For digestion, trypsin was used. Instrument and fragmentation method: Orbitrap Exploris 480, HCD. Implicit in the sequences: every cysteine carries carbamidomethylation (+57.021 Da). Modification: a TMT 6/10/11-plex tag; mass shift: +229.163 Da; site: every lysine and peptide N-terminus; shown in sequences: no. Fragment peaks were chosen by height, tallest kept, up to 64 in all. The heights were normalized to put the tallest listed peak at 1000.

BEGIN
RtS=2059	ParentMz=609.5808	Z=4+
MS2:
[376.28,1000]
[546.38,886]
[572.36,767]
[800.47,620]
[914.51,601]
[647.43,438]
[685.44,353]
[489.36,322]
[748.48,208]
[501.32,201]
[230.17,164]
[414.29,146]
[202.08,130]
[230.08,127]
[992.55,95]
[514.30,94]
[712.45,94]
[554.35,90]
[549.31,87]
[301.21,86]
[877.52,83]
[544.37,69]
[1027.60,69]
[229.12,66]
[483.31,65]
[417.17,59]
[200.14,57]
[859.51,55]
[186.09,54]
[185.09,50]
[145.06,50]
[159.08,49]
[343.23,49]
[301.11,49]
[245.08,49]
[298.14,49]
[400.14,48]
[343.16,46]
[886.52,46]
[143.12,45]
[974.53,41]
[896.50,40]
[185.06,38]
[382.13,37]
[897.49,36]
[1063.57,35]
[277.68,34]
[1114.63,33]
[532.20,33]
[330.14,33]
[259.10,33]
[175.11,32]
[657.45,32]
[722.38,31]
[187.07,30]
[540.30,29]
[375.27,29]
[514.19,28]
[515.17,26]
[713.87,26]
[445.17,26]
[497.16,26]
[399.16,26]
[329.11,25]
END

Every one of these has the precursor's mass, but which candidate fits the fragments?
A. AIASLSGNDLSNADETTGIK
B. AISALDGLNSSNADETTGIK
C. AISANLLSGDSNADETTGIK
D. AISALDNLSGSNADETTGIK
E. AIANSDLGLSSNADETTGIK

Option D: AISALDNLSGSNADETTGIK. Count of matched b and y ions: 12 for A, 14 for B, 12 for C, 16 for D and 11 for E.

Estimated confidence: almost certain
Ion assignments: 145.06 [int SG]; 159.08 [int SA]; 186.09 [int NA]; 187.07 [int AD]; 229.12 [int LD]; 230.08 [int DN]; 230.17 [intact tag]; 245.08 [int DE]; 259.10 [int GSN]; 301.11 [int NAD]; 301.21 [b1]; 330.14 [int GSNA]; 343.16 [int LDN]; 376.28 [y1]; 414.29 [b2]; 483.31 [b3-H2O]; 489.36 [y2]; 501.32 [b3]; 544.37 [a4]; 546.38 [y3]; 554.35 [b4-H2O]; 572.36 [b4]; 647.43 [y4]; 657.45 [a5]; 685.44 [b5]; 748.48 [y5]; 800.47 [b6]; 859.51 [y6-H2O]; 877.52 [y6]; 886.52 [a7]; 896.50 [b7-H2O]; 897.49 [b7-NH3]; 914.51 [b7]; 974.53 [y7-H2O]; 992.55 [y7]; 1027.60 [b8]; 1114.63 [b9]